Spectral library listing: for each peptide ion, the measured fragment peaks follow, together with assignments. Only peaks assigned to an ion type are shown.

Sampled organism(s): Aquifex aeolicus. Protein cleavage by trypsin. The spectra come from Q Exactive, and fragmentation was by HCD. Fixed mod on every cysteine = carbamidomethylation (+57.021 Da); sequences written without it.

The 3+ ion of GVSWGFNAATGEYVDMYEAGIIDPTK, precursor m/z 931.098
Mz: 159.092 | y: 180 | ann: imm(W)
Mz: 171.113 | y: 76 | ann: internal-GI
Mz: 187.071 | y: 90 | ann: internal-GE
Mz: 244.129 | y: 82 | ann: b3
Mz: 248.159 | y: 98 | ann: y2
Mz: 265.117 | y: 128 | ann: internal-EY-CO
Mz: 293.113 | y: 174 | ann: internal-EY
Mz: 345.213 | y: 1000 | ann: y3
Mz: 378.166 | y: 118 | ann: internal-YVD
Mz: 460.240 | y: 540 | ann: y4
Mz: 573.322 | y: 325 | ann: y5
Mz: 686.407 | y: 183 | ann: y6
Mz: 731.312 | y: 71 | ann: b7-NH3
Mz: 743.428 | y: 843 | ann: y7
Mz: 748.333 | y: 87 | ann: b7
Mz: 814.465 | y: 640 | ann: y8
Mz: 819.374 | y: 119 | ann: b8
Mz: 873.397 | y: 74 | ann: b9-NH3
Mz: 890.409 | y: 93 | ann: b9
Mz: 925.496 | y: 97 | ann: y9-H2O
Mz: 943.512 | y: 448 | ann: y9
Mz: 973.458 | y: 80 | ann: b10-H2O
Mz: 991.460 | y: 104 | ann: b10
Mz: 1106.574 | y: 460 | ann: y10
Mz: 1160.493 | y: 69 | ann: b12-NH3
Mz: 1177.523 | y: 137 | ann: b12
Mz: 1237.613 | y: 141 | ann: y11
Mz: 1323.568 | y: 73 | ann: b13-NH3
Mz: 1340.601 | y: 93 | ann: b13
Mz: 1352.637 | y: 356 | ann: y12
Mz: 1451.717 | y: 115 | ann: y13
Mz: 1554.676 | y: 136 | ann: b15
Mz: 1555.687 | y: 158 | ann: b15 13C
ID confidence: high

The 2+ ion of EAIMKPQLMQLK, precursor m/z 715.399
Mz: 173.092 | y: 85 | ann: a2
Mz: 183.076 | y: 55 | ann: b2-H2O
Mz: 201.087 | y: 309 | ann: b2
Mz: 226.117 | y: 44 | ann: internal-PQ
Mz: 260.142 | y: 239 | ann: internal-MK
Mz: 260.196 | y: 120 | ann: y2
Mz: 296.161 | y: 92 | ann: b3-H2O
Mz: 314.171 | y: 394 | ann: b3
Mz: 339.200 | y: 39 | ann: internal-PQL
Mz: 388.257 | y: 55 | ann: y3
Mz: 429.249 | y: 58 | ann: y7++
Mz: 445.209 | y: 43 | ann: b4
Mz: 470.239 | y: 35 | ann: internal-PQLM
Mz: 493.297 | y: 69 | ann: y8++
Mz: 519.298 | y: 60 | ann: y4
Mz: 558.813 | y: 40 | ann: y9++
Mz: 559.316 | y: 47 | ann: y9++ 13C
Mz: 598.302 | y: 67 | ann: internal-PQLMQ
Mz: 615.360 | y: 76 | ann: y10++
Mz: 632.375 | y: 50 | ann: y5
Mz: 650.871 | y: 38 | ann: y11++
Mz: 706.395 | y: 140 | ann: p-H2O++
Mz: 711.388 | y: 71 | ann: internal-PQLMQL
Mz: 840.462 | y: 46 | ann: y7-NH3
Mz: 857.491 | y: 1000 | ann: y7
Mz: 893.481 | y: 39 | ann: b8-H2O
Mz: 911.489 | y: 39 | ann: b8
Mz: 985.584 | y: 221 | ann: y8
Mz: 1042.538 | y: 52 | ann: b9
Mz: 1116.621 | y: 196 | ann: y9
Mz: 1170.583 | y: 43 | ann: b10
ID confidence: high